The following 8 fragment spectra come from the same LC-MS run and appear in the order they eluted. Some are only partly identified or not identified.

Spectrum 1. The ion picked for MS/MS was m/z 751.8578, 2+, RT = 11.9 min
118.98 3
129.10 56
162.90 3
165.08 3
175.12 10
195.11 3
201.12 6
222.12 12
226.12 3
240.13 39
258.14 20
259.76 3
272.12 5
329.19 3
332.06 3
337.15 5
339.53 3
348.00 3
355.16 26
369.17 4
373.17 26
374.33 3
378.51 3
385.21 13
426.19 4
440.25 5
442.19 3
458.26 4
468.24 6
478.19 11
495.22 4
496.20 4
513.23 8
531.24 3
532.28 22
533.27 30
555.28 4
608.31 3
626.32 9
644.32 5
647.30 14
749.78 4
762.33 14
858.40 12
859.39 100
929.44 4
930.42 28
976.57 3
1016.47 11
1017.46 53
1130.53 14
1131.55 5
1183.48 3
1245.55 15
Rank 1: EKDISAPN(deam)DGTAQR (prob. 95%)
Fragment annotation: 175.12: y1 | 201.12: int(IS) | 240.13: b2-18 | 258.14: b2 | 355.16: b3-18 | 373.17: b3 | 468.24: b4-18 | 532.28: y5 | 555.28: b5-18 | 626.32: b6-18 | 644.32: b6 | 647.30: y6 | 762.33: y7 | 859.39: y8 | 930.42: y9 | 1017.46: y10 | 1130.53: y11 | 1245.55: y12

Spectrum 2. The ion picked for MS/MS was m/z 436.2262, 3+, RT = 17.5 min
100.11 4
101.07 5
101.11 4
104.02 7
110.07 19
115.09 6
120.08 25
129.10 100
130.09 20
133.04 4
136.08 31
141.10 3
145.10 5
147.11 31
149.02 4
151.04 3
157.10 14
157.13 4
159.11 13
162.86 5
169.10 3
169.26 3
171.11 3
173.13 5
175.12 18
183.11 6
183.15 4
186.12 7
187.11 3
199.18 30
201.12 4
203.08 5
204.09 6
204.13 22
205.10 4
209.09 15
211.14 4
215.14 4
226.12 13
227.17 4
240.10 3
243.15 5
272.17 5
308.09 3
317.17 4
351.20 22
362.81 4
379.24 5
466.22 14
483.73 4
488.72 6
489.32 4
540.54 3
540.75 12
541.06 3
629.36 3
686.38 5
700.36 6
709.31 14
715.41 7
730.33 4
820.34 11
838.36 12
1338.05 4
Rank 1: ILNKQ(deam)QDDFGK (prob. 90%); ILNKQQ(deam)DDFGK (prob. 10%)
The doubt is over which residue is modified.
Fragment annotation under the best match: 101.07: imm Q | 101.11: imm K | 120.08: imm F | 129.10: y1-18 | 130.09: y1-17 | 147.11: y1 | 186.12: y2-18 | 187.11: y2-17 | 199.18: a2 | 204.13: y2 | 227.17: b2 | 351.20: y3 | 466.22: y4 | 483.73: y8^2 | 540.75: y9^2 | 709.31: y6 | 820.34: y7-18 | 838.36: y7

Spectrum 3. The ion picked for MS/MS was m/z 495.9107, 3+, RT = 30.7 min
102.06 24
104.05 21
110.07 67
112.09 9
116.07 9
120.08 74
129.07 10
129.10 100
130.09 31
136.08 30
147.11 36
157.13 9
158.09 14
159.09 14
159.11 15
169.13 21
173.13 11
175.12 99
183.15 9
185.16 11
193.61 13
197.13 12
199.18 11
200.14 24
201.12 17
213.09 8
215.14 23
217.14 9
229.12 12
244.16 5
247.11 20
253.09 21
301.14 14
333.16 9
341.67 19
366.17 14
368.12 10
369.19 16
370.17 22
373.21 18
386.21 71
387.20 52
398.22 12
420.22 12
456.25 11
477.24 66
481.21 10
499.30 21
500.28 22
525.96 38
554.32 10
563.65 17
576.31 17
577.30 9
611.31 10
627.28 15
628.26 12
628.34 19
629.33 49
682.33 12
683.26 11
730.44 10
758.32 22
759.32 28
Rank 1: FLHDNMVEIPN(deam)R (prob. 85%)
Fragment annotation: 102.06: imm E | 104.05: imm M | 110.07: imm H | 112.09: imm R-17 | 120.08: imm F | 158.09: y1-17 | 175.12: y1 | 366.17: int(LHD) | 369.19: y3-18 | 370.17: y3-17 | 387.20: y3 | 398.22: b3 | 500.28: y4 | 611.31: y5-18 | 627.28: b5 | 629.33: y5 | 758.32: b6

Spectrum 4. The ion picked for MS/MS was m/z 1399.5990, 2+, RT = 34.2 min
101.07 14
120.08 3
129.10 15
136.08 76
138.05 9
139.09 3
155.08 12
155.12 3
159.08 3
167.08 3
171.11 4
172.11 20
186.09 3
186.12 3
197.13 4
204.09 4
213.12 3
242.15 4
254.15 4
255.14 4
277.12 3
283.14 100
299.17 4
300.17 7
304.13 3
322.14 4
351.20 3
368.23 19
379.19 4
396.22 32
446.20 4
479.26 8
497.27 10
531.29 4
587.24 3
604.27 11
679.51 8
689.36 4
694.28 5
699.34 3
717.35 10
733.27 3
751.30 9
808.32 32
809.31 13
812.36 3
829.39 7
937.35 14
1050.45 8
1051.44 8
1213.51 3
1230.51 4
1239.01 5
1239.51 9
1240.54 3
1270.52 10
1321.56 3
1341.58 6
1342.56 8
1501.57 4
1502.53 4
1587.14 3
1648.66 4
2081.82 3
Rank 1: SAYPGQITSNMFC(cam)AGYLEGGKDSC(cam)QG (prob. 90%)
Fragment annotation: 101.07: imm Q | 120.08: imm F | 136.08: imm Y | 159.08: b2 | 283.14: int(PGQ) | 299.17: int(GQI) | 304.13: b3-18 | 322.14: b3 | 396.22: int(PGQI) | 446.20: int(YPGQ) | 497.27: int(PGQIT) | 587.24: b6-17 | 604.27: b6 | 689.36: a7 | 694.28: y6 | 699.34: b7-18 | 717.35: b7 | 751.30: y7 | 808.32: y8 | 937.35: y9 | 1050.45: y10 | 1213.51: y11 | 1230.51: y23-17^2 | 1239.01: y23^2 | 1239.51: y23^2 13C | 1270.52: y12 | 1341.58: y13 | 1501.57: y14 | 1648.66: y15 | 2081.82: y19

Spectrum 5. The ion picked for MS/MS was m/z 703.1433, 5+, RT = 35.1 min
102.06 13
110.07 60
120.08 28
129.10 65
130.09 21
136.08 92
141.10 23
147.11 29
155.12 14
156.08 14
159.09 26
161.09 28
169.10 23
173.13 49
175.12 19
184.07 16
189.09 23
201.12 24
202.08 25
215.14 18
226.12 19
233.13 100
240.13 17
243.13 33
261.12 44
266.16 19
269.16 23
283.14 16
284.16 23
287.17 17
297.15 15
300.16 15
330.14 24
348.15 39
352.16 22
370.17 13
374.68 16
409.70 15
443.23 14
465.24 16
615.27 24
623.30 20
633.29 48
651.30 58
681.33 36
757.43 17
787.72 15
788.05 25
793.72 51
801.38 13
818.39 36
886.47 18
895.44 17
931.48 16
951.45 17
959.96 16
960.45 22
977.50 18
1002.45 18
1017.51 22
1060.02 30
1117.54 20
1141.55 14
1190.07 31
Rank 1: TSLEGYPAGGSLPYSIQ(deam)TAEKQ(deam)NWLHSYFHK (prob. 55%); TSLEGYPAGGSLPYSIQ(deam)TAEKQN(deam)WLHSYFHK (prob. 35%)
The doubt is over which residue is modified.
Fragment annotation under the best match: 102.06: imm E | 110.07: imm H | 120.08: imm F | 129.10: y1-18 | 130.09: y1-17 | 136.08: imm Y | 141.10: int(PA-28) | 147.11: y1 | 159.09: imm W | 161.09: a2 | 169.10: int(PA) | 173.13: int(SL-28) | 184.07: int(GGS-18) | 189.09: b2 | 201.12: int(SL) | 202.08: int(GGS) | 215.14: int(LE-28) | 226.12: int(PAG) | 233.13: int(YP-28) | 243.13: int(LE) | 261.12: int(YP) | 266.16: y2-18 | 283.14: int(PAGG) | 300.16: int(LEG) | 348.15: int(PYS) | 370.17: int(PAGGS) | 409.70: y6^2 | 623.30: a6 | 633.29: b6-18 | 651.30: b6 | 681.33: y5 | 793.72: y19^3 | 801.38: b8-18 | 818.39: y6 | 895.44: y14^2 | 931.48: y7 | 951.45: y15-17^2 | 959.96: y15^2 | 1002.45: b11-18 | 1060.02: y17^2 | 1141.55: y18^2 | 1190.07: y19^2

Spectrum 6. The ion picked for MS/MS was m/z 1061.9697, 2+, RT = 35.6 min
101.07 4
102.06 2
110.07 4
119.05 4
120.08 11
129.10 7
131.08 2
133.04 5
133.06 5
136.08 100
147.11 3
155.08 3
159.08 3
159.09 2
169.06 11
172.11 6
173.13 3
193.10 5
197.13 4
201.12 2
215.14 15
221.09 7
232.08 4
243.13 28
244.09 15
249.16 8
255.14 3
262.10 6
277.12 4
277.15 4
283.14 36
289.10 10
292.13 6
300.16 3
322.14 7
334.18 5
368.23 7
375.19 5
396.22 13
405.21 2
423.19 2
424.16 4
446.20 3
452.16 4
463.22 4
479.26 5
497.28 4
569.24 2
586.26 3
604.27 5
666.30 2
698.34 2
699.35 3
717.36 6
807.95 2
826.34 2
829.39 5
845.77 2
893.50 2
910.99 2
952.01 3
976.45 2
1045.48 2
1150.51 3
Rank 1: SAYPGQITSNMFC(cam)AGYLEGG (prob. 99%)
Fragment annotation: 101.07: imm Q | 102.06: imm E | 120.08: imm F | 131.08: a2 | 133.04: imm C(cam) | 133.06: y2 | 136.08: imm Y | 159.08: b2 | 244.09: y3-18 | 262.10: y3 | 283.14: int(PGQ) | 289.10: int(C(cam)AG) | 292.13: int(AGY) | 322.14: b3 | 334.18: int(GYL) | 375.19: y4 | 396.22: int(PGQI) | 405.21: int(AGYL) | 446.20: int(YPGQ) | 452.16: int(C(cam)AGY) | 463.22: int(GYLE) | 586.26: b6-18 | 604.27: b6 | 699.35: b7-18 | 717.36: b7 | 826.34: y8 | 1150.51: b11

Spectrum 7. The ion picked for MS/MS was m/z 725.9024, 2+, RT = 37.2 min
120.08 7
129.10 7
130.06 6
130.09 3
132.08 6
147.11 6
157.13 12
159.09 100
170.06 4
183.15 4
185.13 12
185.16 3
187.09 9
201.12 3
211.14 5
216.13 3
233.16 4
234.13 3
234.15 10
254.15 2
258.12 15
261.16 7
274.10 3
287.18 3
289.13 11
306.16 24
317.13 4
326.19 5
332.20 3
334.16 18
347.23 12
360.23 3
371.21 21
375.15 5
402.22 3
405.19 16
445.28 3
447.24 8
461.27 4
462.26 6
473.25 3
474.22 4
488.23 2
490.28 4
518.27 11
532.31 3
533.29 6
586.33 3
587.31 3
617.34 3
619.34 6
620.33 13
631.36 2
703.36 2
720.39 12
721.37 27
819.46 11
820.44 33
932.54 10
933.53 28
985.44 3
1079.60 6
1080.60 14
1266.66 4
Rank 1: IAWFLVTSAN(deam)LSK (prob. 95%)
Fragment annotation: 120.08: imm F | 129.10: y1-18 | 130.09: y1-17 | 147.11: y1 | 157.13: a2 | 159.09: imm W | 185.13: b2 | 201.12: int(VT) | 216.13: y2-18 | 233.16: int(FL-28) | 234.15: y2 | 258.12: int(AW) | 261.16: int(FL) | 274.10: int(SAN(deam)) | 306.16: int(WF-28) | 334.16: int(WF) | 347.23: y3 | 360.23: int(FLV) | 371.21: b3 | 375.15: int(TSAN(deam)) | 402.22: y8-17^2 | 405.19: int(AWF) | 447.24: int(WFL) | 461.27: int(FLVT) | 462.26: y4 | 490.28: a4 | 518.27: b4 | 533.29: y5 | 620.33: y6 | 631.36: b5 | 703.36: y7-18 | 721.37: y7 | 820.44: y8 | 933.53: y9 | 1080.60: y10 | 1266.66: y11

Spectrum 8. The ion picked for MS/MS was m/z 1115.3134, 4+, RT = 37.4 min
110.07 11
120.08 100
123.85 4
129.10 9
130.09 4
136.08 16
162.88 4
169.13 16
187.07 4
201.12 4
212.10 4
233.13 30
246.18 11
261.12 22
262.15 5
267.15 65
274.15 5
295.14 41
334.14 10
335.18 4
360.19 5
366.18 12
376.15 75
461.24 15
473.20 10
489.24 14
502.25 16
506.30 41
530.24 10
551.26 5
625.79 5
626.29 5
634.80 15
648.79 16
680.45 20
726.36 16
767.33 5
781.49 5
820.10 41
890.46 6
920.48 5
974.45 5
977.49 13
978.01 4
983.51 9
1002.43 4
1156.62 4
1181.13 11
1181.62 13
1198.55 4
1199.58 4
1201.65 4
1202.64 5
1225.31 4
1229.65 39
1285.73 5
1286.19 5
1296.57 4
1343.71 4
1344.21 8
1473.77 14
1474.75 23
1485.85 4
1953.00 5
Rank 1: FFAGSQEPMATFPVPYDLPPELYGSKDRPWIWNIPYVK isolated at M+2 (prob. 90%)
Fragment annotation: 120.08: imm F | 129.10: y1-18 | 130.09: y1-17 | 136.08: imm Y | 233.13: int(PY-28) | 246.18: y2 | 261.12: int(PY) | 267.15: a2 | 295.14: b2 | 360.19: int(VPY) | 366.18: b3 | 376.15: int(PYD) | 489.24: int(PYDL) | 506.30: y4 | 767.33: b7 | 820.10: y20^3 | 1181.13: y19^2 | 1201.65: y9-17 | 1202.64: y9-17 13C | 1229.65: y20^2 | 1286.19: y21^2 | 1296.57: b12-18 | 1343.71: y22^2 | 1344.21: y22^2 13C | 1473.77: y24^2

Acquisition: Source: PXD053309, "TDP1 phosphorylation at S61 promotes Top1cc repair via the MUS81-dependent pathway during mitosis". The sample comes from Homo sapiens. The study asks how CDK1-dependent phosphorylation of TDP1 at S61 controls repair of trapped topoisomerase 1–DNA complexes during mitosis. Mass spectrometry of anti-FLAG immunoprecipitated FLAG-TDP1 from MCF-7 breast cancer cells was used to identify TDP1 phosphorylation sites, comparing camptothecin-treated and untreated cells. Anti-FLAG immunoprecipitation of FLAG-TDP1 from MCF-7 cells; gel band reduced (TCEP), alkylated (iodoacetamide), in-gel trypsin digestion, C18 cleanup; label-free LC-MS/MS on a Q Exactive. The enzyme used for digestion was trypsin. MS instrument: Q Exactive | fragmentation: HCD.